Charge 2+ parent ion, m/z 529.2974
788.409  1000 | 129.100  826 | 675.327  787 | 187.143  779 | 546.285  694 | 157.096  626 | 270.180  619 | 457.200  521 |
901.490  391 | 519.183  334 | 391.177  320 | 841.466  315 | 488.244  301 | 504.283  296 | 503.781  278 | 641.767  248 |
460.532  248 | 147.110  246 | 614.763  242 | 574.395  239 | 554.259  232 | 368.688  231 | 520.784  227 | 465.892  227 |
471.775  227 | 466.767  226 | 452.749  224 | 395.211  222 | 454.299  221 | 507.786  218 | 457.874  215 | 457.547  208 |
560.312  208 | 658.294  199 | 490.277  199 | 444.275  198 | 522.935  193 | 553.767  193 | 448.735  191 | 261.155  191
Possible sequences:
1) [Carbamyl]-LLLEGVENK: 0.85
Chemical formula: C46H80N12O16 | Precursor mass error: -1.2 ppm | Intensity explained: 43% | Bonds covered: 6 of 8 | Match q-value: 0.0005 | From protein: Long-chain-fatty-acid--CoA ligase 1 (ACSL1, P33121) | Protein positions: 208-216 | Precursor neutral mass: 1056.580 Da
Fragment ions:
788.409  1000 y7 | 129.100  826 a1 | 675.327  787 y6 | 187.143  779 unknown | 546.285  694 y5 | 157.096  626 b1 | 270.180  619 b2 | 457.200  521 unknown |
901.490  391 y8 | 519.183  334 unknown | 391.177  320 unknown | 841.466  315 unknown | 488.244  301 unknown | 504.283  296 unknown | 503.781  278 unknown | 641.767  248 unknown |
460.532  248 unknown | 147.110  246 y1 | 614.763  242 unknown | 574.395  239 unknown | 554.259  232 unknown | 368.688  231 unknown | 520.784  227 precursor-NH3++ | 465.892  227 unknown |
471.775  227 unknown | 466.767  226 unknown | 452.749  224 unknown | 395.211  222 unknown | 454.299  221 unknown | 507.786  218 unknown | 457.874  215 unknown | 457.547  208 unknown |
560.312  208 unknown | 658.294  199 y6-NH3 | 490.277  199 unknown | 444.275  198 unknown | 522.935  193 unknown | 553.767  193 unknown | 448.735  191 unknown | 261.155  191 y2

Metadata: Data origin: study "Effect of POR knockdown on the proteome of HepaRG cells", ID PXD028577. The sample was taken from Homo sapiens. Sample conditions: strain: HepaRG; material: differentiated HepaRG cells; genotype: vector control. The proteins had been digested by trypsin. Instrument = 6550 iFunnel Q-TOF LC/MS.